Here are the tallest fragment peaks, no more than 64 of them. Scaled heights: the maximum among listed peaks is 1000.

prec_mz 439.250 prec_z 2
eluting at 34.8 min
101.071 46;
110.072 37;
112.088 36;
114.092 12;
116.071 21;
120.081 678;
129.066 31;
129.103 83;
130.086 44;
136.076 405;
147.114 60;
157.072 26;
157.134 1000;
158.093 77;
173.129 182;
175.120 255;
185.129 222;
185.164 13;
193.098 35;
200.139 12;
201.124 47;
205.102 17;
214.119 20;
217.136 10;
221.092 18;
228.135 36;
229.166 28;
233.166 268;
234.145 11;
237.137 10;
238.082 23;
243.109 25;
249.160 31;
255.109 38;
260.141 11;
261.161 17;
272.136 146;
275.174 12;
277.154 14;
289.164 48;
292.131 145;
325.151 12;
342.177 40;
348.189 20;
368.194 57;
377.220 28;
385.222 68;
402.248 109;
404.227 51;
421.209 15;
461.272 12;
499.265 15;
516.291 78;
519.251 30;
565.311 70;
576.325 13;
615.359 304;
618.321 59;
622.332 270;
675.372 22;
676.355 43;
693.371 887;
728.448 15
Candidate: AIAGYLNR
Estimated confidence: 0.99
Modifications: none
Formula: C39H64N12O11
Cleavages seen: 6 of 7
Protein match: Aminotransferase (HMPREF9195_01695, A0AA87TEA4)
Labelled peaks:
  101.071 internal AG-CO
  112.088 immonium R-NH3
  129.066 internal AG
  136.076 immonium Y
  157.134 a2
  158.093 y1-NH3
  175.120 y1
  185.129 b2
  193.098 internal GY-CO
  200.139 internal LN-CO
  221.092 internal GY
  228.135 internal LN
  249.160 internal YL-CO
  272.136 y2-NH3
  277.154 internal YL
  289.164 y2
  292.131 internal AGY
  385.222 y3-NH3
  402.248 y3
  565.311 y4
  622.332 y5
  693.371 y6

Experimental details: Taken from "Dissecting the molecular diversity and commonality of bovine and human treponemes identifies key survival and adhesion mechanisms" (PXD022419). The enzyme used for digestion was trypsin. Instrument used: Q Exactive.